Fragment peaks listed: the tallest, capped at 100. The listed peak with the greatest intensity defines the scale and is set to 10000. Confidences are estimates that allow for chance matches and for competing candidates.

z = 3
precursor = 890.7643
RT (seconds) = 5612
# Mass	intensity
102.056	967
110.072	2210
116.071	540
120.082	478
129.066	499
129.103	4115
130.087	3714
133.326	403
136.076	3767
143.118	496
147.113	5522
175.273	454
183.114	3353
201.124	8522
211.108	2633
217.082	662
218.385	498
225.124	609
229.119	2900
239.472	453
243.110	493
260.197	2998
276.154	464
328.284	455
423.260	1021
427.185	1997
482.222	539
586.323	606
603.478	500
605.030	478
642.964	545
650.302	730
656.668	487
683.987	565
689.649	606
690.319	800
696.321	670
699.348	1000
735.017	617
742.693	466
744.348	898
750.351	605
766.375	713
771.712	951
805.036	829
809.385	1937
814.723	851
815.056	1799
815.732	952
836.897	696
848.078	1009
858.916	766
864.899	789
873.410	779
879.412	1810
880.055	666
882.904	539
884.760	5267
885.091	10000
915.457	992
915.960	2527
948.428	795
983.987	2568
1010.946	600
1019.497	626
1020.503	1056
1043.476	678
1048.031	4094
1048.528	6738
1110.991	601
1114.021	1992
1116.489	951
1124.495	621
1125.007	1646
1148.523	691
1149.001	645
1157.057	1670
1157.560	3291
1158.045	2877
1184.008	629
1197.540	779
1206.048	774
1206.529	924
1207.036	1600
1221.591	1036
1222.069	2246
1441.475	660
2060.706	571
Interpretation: EVESMGAHLNAYSTREHTAYYIK (almost certain)
Mods: none; Monoisotopic mass: 2669.2544 Da; Precursor mass error: +6.2 ppm; Share of listed intensity explained: 67%; Taxon: Homo sapiens; Neutral mass: 2669.271 Da
Fragment ions:
* 147.113 = y1
* 260.197 = y2
* 423.260 = y3
* 586.323 = y4
* 766.375 = y12²⁺
* 858.916 = y14²⁺
* 915.457 = y15²⁺
* 983.987 = y16²⁺
* 1019.497 = y17²⁺
* 1048.031 = y18²⁺
* 1157.057 = y20²⁺
* 771.712 = y20³⁺
* 1221.591 = y21²⁺
* 814.723 = y21³⁺
* 229.119 = b2
* 1124.495 = b20²⁺
* 1206.048 = b21²⁺
* 129.103 = y1-H2O
* 130.087 = y1-NH3
* 1148.523 = y20-NH3²⁺
* 211.108 = b2-H2O
* 427.185 = b4-H2O
* 879.412 = b16-H2O²⁺
* 948.428 = b17-NH3²⁺
* 1197.540 = b21-NH3²⁺
* 102.056 = a1
* 201.124 = a2
* 884.760 = p-H2O³⁺
* 885.091 = p-NH3³⁺
* 129.066 = int. GA
* 217.082 = int. ES
* 110.072 = imm H
* 136.076 = imm Y
* 815.056 = y21³⁺ iso1
* 1048.528 = y18²⁺ iso1
* 1125.007 = b20²⁺ iso1
* 1157.560 = y20²⁺ iso1

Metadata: Sample origin: Homo sapiens. Proteolysis: trypsin. Ion dissociation was performed by HCD.